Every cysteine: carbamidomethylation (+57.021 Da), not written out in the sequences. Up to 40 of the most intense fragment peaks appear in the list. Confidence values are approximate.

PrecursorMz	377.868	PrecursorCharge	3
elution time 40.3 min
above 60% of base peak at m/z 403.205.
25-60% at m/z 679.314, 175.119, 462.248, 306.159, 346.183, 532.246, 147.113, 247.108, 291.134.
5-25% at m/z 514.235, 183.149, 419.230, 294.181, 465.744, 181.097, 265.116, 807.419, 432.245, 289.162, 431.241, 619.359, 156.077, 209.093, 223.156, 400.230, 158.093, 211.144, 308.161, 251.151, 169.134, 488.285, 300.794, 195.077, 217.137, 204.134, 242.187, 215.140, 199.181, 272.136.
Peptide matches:
1. NPIKFEGGNR - 99%
Modifications: none
Monoisotopic mass: 1130.5833 Da
Bonds covered: 7 of 9
Protein match: Protein disulfide-isomerase A4 (Pdia4, P38659)
Stretches of unproven order: N1-I3
Assignments:
| m/z | ion |
|---|---|
| 158.093 | y1-NH3 |
| 175.119 | y1 |
| 183.149 | internal-PI-CO |
| 195.077 | b2-NH3 |
| 211.144 | internal-PI |
| 242.187 | internal-IK |
| 272.136 | y2-NH3 |
| 289.162 | y2 |
| 308.161 | b3-NH3 |
| 346.183 | y3 |
| 403.205 | y4 |
| 514.235 | y5-H2O |
| 532.246 | y5 |
| 679.314 | y6 |
| 807.419 | y7 |

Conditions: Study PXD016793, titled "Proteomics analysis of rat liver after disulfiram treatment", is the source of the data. This sample is of Rattus norvegicus origin. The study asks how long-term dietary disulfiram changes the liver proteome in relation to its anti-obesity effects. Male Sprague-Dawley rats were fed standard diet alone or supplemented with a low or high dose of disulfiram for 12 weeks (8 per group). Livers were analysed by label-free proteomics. Recorded for this sample: strain: Sprague-Dawley; material: liver; treatment: disulfiram; dose: 100 mg/kg body weight; medium: standard diet; time: 12 weeks. Protein digestion was performed with trypsin. Instrument used: Q Exactive. Fragmentation used: HCD.